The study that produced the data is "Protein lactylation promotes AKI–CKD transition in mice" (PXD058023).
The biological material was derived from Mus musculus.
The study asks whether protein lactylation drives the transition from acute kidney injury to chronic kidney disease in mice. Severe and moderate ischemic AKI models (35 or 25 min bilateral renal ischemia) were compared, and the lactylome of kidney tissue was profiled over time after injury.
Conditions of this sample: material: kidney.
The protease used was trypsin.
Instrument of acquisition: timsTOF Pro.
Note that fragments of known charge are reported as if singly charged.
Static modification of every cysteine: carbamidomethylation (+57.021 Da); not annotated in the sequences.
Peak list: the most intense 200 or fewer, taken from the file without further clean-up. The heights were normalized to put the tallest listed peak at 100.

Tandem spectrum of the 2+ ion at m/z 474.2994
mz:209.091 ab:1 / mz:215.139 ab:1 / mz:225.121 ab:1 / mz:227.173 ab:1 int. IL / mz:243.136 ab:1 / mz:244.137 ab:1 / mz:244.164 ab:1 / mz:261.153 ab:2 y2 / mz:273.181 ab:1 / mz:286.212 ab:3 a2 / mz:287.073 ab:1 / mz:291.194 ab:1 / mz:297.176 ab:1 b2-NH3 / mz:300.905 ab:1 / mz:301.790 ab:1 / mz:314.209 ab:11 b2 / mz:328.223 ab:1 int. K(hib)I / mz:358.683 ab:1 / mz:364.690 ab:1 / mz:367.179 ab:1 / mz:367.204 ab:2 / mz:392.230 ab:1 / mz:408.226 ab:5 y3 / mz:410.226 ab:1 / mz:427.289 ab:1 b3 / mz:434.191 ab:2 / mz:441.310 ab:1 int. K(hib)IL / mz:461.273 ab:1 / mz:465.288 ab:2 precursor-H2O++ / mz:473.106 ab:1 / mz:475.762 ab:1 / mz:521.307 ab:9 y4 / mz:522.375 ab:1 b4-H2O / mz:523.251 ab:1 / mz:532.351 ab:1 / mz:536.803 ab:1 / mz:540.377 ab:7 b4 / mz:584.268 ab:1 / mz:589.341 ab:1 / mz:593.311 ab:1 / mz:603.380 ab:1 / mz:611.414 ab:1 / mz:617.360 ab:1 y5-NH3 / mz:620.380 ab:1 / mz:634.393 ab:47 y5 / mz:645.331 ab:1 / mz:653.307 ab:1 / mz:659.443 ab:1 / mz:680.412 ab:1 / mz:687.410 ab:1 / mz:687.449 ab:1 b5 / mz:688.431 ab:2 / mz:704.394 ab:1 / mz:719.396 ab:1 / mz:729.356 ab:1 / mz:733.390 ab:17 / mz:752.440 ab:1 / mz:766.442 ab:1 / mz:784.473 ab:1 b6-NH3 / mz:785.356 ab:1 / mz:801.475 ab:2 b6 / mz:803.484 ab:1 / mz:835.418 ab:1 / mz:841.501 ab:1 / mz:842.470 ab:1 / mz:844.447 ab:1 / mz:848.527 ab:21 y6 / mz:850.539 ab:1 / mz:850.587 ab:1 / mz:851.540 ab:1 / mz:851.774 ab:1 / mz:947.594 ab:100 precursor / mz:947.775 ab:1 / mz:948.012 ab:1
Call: VK(hib)ILFNK
Match probability: 90%
Next best: n/a
Modifications: hydroxyisobutyrylation on K2
Molecular formula: C46H78N10O11
Precursor error: -1.0 ppm
Explained intensity: 79%
Source protein: Polypyrimidine tract-binding protein 1 (Ptbp1, P17225)
Position in protein: 391-397
Order not fixed by the main ion series: none